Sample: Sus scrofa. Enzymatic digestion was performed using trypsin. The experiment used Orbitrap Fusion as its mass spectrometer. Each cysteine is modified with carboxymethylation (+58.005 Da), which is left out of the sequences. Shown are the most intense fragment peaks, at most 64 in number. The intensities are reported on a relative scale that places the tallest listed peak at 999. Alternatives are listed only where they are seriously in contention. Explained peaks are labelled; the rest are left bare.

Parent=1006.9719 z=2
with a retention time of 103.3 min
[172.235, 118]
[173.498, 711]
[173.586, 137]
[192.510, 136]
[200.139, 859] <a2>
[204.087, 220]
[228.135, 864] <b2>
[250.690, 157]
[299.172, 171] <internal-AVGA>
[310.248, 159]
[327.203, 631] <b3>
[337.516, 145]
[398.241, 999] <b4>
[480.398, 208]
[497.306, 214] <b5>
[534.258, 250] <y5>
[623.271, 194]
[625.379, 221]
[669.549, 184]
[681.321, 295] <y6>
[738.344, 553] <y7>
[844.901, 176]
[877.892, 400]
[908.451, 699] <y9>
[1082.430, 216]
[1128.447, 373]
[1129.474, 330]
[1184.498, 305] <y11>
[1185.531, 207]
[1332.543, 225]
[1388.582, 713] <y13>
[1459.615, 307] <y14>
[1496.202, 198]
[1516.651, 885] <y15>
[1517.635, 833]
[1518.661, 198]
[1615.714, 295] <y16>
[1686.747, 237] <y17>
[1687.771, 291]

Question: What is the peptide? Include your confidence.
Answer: NIVAVGAGFCDGLGFGDNTK [0.99]

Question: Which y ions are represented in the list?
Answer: y5, y6, y7, y9, y11, y13, y14, y15, y16 and y17.

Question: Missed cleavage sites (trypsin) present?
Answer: No missed sites.